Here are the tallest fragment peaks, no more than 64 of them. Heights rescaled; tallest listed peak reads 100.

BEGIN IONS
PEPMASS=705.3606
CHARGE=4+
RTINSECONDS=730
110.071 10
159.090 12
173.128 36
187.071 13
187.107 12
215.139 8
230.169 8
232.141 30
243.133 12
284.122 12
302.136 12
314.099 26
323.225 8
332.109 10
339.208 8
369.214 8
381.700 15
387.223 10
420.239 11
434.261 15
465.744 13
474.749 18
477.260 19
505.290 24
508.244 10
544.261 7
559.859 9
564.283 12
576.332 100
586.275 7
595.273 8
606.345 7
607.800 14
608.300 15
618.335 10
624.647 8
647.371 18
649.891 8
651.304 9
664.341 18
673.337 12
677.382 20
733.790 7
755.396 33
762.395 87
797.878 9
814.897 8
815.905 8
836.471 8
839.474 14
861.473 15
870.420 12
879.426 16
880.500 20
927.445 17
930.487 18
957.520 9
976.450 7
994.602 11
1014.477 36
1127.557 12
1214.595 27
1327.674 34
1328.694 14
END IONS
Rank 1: (+304.21)-DGVADVSIEDSVISLSGDHC(+57.02)IIGR
Reliability: high
Close rivals: n/a
Mods: a TMTpro tag on the N-terminus and carbamidomethylation on C20 | Precursor mass error: -0.2 ppm | Backbone bonds with an ion: 17 of 23 | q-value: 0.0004 | Source protein: Superoxide dismutase [Cu-Zn] (SOD1, P00441) | Organism: Homo sapiens | Stretches of unproven order: S7-I8, D10-V12, C20-I22, G23-R24
Annotation:
- imm. H, 110.071
- internal AD, 187.071
- internal VS, 187.107
- internal IE-CO, 215.139
- y2, 232.141
- internal IE, 243.133
- internal DVS-H2O, 284.122
- internal DVS, 302.136
- internal EDS-H2O, 314.099
- internal EDS, 332.109
- internal SVIS, 387.223
- b1, 420.239
- b2, 477.260
- y10++, 564.283
- b3, 576.332
- y11++, 607.800
- y11++ iso1, 608.300
- y5, 618.335
- b4, 647.371
- y12++, 664.341
- y6, 755.396
- b5, 762.395
- y15++, 814.897
- b6, 861.473
- y7, 870.420
- y16++, 879.426
- y8, 927.445
- b7-H2O, 930.487
- y9, 1014.477
- y10, 1127.557
- y11, 1214.595
- y12, 1327.674

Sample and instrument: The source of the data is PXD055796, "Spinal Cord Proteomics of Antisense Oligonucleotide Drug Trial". The specimen is from Homo sapiens. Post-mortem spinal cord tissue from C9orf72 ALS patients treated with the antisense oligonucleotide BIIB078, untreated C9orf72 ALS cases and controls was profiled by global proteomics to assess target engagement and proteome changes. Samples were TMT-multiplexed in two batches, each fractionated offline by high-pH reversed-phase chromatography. Experimental condition: run type: fraction series; material: spinal cord tissue; extract: high-pH reversed-phase peptide fraction; fraction: 57. The proteins were cleaved with trypsin. The measurements used Orbitrap Astral as the mass spectrometer and HCD for fragmentation.